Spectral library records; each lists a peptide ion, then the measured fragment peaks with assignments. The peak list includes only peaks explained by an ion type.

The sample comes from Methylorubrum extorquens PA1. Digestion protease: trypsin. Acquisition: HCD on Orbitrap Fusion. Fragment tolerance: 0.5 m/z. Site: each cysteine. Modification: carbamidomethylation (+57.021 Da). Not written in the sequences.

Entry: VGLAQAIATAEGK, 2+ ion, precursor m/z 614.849
129.15 12 a2 or y1-H2O
157.16 16 b2
204.11 25 y2
242.18 16 a3
270.09 50 b3
313.17 39 a4
315.13 6 y3-H2O
341.18 21 b4
404.24 16 y4
452.30 11 b5-NH3
469.30 12 b5
505.31 35 y5
506.38 5 y5 isotope
523.24 7 b6-NH3
540.32 11 b6
541.36 5 b6 isotope
576.31 71 y6
577.39 14 y6 isotope
605.84 11 parent-H2O²⁺
689.54 70 y7
690.42 15 y7 isotope
742.46 5 y8-H2O
760.51 100 y8
761.51 25 y8 isotope
871.49 25 y9-NH3
872.55 8 y9-NH3 isotope
888.56 47 y9
889.62 15 y9 isotope
959.59 48 y10
960.71 15 y10 isotope
1072.67 5 y11
1129.60 8 y12
Assignment confidence: 99%